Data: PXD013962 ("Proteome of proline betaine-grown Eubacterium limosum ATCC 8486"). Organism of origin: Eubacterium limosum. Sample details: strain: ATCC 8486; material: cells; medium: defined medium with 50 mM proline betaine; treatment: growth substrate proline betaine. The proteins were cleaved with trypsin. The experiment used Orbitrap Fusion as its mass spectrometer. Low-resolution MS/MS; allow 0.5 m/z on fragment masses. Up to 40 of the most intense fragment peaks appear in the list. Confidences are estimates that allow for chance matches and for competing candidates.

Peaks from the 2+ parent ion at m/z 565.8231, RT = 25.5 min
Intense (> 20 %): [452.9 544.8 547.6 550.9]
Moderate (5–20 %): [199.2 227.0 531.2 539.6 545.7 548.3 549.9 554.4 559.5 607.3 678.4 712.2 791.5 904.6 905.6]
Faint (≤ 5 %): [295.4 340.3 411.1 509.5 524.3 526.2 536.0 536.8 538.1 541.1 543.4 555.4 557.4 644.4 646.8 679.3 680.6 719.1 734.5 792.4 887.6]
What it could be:
1. LLIIAYC(cam)HK: 0.99
Elemental formula: C53H87N13O12S
Calculated mass: 1129.6318 Da
Precursor mass error: -0.1 ppm
Explained intensity: 25%
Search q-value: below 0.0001
Order not shown by the fragments: Y6-K9
Fragment matches: 607.3 = y4 | 678.4 = y5 | 791.5 = y6 | 904.6 = y7 | 452.9 = y7²⁺ | 509.5 = y8²⁺ | 227.0 = b2 | 340.3 = b3 | 199.2 = a2 | 679.3 = y5 isotope | 792.4 = y6 isotope | 905.6 = y7 isotope